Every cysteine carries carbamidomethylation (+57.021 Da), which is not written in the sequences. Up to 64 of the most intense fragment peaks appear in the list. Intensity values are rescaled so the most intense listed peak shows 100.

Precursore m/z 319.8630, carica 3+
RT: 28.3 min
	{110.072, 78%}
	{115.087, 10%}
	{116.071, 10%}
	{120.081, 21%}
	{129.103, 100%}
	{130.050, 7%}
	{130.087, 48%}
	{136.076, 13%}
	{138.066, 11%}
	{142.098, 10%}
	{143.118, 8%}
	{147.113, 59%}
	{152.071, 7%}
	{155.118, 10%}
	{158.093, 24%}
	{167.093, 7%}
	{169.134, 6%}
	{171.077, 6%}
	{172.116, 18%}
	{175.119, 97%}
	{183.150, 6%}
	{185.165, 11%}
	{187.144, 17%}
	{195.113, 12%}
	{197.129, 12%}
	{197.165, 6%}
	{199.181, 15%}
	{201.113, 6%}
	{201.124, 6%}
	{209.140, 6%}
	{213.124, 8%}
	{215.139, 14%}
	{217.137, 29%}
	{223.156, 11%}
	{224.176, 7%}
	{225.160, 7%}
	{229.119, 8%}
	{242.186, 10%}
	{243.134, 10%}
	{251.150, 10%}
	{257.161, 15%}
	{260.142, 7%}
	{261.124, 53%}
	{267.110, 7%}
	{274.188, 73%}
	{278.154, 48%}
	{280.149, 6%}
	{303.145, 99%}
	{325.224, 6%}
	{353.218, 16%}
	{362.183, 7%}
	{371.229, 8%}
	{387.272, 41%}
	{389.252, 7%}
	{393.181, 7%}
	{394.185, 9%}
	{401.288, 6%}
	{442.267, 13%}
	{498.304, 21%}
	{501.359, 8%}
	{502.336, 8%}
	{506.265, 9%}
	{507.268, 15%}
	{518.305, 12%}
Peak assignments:
175.119 → y1
274.188 → y2
387.272 → y3
242.186 → b2
371.229 → b3
442.267 → b4
158.093 → y1-NH3
257.161 → y2-NH3
498.304 → y4-H2O
224.176 → b2-H2O
225.160 → b2-NH3
353.218 → b3-H2O
213.124 → b4-NH3^2+
First choice: KLEAEIVR (0.99)
Calculated mass: 956.5655 Da
Matched intensity: 27%
Bonds covered: 6 of 7
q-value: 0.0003
Source protein: Sphingosine-1-phosphate lyase 1 (Sgpl1, Q8R0X7)
Position in protein: 183-190
Organism: Mus musculus
Measured neutral mass: 956.567 Da
Residues the ladder does not order: K1-L2

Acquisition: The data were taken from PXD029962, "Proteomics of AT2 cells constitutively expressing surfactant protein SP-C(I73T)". Source organism: Mus musculus. The sample: strain: C57BL/6J; material: isolated lung alveolar type 2 cells; genotype: Sftpc I73T knock-in with Emc3 deletion in AT2 cells (I73T/CreERT;Emc3 flox/flox). Enzyme: trypsin. Mass spectrometer: Q Exactive HF. Fragmentation method: HCD.